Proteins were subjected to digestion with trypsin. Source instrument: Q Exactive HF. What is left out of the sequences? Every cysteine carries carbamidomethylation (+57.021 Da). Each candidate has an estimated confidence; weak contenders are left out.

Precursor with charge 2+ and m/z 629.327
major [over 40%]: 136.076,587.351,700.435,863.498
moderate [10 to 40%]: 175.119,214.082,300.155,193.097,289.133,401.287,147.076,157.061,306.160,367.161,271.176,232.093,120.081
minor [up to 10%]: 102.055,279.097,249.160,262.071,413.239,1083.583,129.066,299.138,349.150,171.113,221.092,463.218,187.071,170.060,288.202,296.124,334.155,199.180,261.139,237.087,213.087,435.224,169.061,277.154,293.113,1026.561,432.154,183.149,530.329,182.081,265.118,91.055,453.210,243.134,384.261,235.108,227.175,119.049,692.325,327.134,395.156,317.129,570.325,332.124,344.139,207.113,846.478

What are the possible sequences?
SSGYYLGEILR (near certain)

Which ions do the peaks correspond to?
- y1 +R, 175.12
- y2 +L, 288.20
- y3 +I, 401.29
- y4 +E, 530.33
- y5 +G, 587.35
- y6 +L, 700.44
- y7 +Y, 863.50
- y8 +Y, 1026.56
- y9 +G, 1083.58
- b3 +SSG, 232.09
- b4 +Y, 395.16
- y2-NH3, 271.18
- y3-NH3, 384.26
- y5-NH3, 570.33
- y7-NH3, 846.48
- b2-H2O, 157.06
- b3-H2O, 214.08
- a2, 147.08
- a4, 367.16
- int GE-H2O, 169.06
- int LG, 171.11
- int GE, 187.07
- int GY-CO, 193.10
- int IL-CO, 199.18
- int GY, 221.09
- int IL, 227.18
- int EI, 243.13
- int YL-CO, 249.16
- int YL, 277.15
- int YY-CO, 299.14
- int LGE, 300.16
- int YY, 327.13
- int LGEI, 413.24
- int YLGE, 463.22
- Imm-E, 102.06
- Imm-Y, 136.08

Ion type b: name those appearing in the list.
b3 and b4.

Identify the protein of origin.
Hexokinase-2 (HXK2, P04807), residues 305 to 315.